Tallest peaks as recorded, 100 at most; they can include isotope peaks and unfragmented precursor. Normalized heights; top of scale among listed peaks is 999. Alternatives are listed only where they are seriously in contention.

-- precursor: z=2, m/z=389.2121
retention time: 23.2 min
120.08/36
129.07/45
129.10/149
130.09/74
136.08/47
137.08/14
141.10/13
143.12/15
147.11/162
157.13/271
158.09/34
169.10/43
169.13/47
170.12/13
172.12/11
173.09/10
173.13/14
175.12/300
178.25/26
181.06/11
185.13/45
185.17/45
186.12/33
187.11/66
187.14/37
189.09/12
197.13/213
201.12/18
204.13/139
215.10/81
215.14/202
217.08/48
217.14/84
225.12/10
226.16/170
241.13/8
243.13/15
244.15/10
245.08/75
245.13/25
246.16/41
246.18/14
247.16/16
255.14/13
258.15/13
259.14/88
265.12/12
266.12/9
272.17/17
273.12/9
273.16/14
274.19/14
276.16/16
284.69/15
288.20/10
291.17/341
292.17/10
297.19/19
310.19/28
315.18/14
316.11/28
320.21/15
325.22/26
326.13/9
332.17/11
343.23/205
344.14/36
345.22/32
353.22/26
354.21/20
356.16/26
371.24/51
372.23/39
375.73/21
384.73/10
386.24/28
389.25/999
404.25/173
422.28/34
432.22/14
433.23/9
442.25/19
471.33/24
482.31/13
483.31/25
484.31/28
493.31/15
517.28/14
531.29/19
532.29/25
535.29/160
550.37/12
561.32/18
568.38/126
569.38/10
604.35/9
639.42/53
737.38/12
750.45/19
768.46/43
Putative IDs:
- EIMLSGK 99%
Modified residues: none
Molecular formula: C33H60N8O11S
Precursor mass error: -0.7 ppm
Share of listed intensity explained: 28%
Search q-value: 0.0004
Observed mass: 776.410 Da
Order not fixed by the main ion series: E1-I2
Assigned peaks: 129.10 = y1-18, 130.09 = y1-17, 147.11 = y1, 186.12 = y2-18, 187.11 = y2-17, 204.13 = y2, 215.14 = a2, 225.12 = b2-18, 243.13 = b2, 258.15 = internal-LSG, 273.16 = y3-18, 291.17 = y3, 292.17 = y3 isotope, 332.17 = internal-MLS, 356.16 = b3-18, 386.24 = y4-18, 404.25 = y4, 517.28 = y5-18, 535.29 = y5
Likely interfering peptide: ALVDEAPKPVK/3 at m/z 389.56, with 185.13 = b2, 246.18 = y2, 343.23 = y3, 471.33 = y4, 568.38 = y5, 639.42 = y6, 768.46 = y7

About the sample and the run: Sample: Moorella thermoacetica ATCC 39073. Experimental condition: strain: ATCC 39073. Enzymatic digestion was performed using trypsin. Measured on Orbitrap Fusion Lumos (HCD).